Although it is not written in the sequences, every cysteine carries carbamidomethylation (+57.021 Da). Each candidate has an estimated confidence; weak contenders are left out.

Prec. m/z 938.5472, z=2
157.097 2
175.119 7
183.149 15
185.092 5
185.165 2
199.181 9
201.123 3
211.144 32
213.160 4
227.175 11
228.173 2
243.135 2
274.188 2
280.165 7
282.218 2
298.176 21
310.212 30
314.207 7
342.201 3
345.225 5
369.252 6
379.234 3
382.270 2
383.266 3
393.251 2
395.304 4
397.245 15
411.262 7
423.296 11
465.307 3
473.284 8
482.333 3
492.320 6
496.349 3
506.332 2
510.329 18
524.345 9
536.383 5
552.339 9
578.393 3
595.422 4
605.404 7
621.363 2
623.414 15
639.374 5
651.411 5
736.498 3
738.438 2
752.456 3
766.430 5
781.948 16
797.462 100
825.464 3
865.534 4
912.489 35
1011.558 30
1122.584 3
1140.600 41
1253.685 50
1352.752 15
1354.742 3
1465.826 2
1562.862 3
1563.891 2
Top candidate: LLSPLVLEVDPNIQAVR
Confidence in the match: 99%
PTMs: none
Molecular formula: C85H146N22O25
Bonds covered: 13 of 16
Taxon: Homo sapiens
Stretches of unproven order: P11-I13
Matched peaks:
ion	m/z
y1+	175.12
y2+	274.19
y3+	345.23
y4+	473.28
y7+	797.46
y8+	912.49
y9+	1011.56
y10+	1140.60
y11+	1253.69
y12+	1352.75
y13+	1465.83
y14++	781.95
y15++	825.46
b2+	227.18
b3+	314.21
b4+	411.26
b5+	524.35
b6+	623.41
b7+	736.50
b8+	865.53
y10-H2O+	1122.58
b4-H2O+	393.25
b5-H2O+	506.33
b6-H2O+	605.40
a2+	199.18
a4+	383.27
a5+	496.35
int. SP-CO	157.10
int. PL-CO	183.15
int. SP	185.09
int. LV-CO	185.17
int. LS	201.12
int. PL	211.14
int. LV	213.16
int. LE	243.14
int. LSP-H2O	280.17
int. LSP	298.18
int. PLV	310.21
int. VLE	342.20
int. SPLV	397.25
int. PLVL	423.30
int. PLVLE	552.34
int. PLVLEV	651.41

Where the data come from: This sample is of Homo sapiens origin. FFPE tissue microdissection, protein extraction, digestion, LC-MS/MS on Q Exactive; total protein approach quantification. The sample: material: colorectal tissue, microdissected cells (FFPE); clinical group: adenoma. Note that fragmentation was by HCD.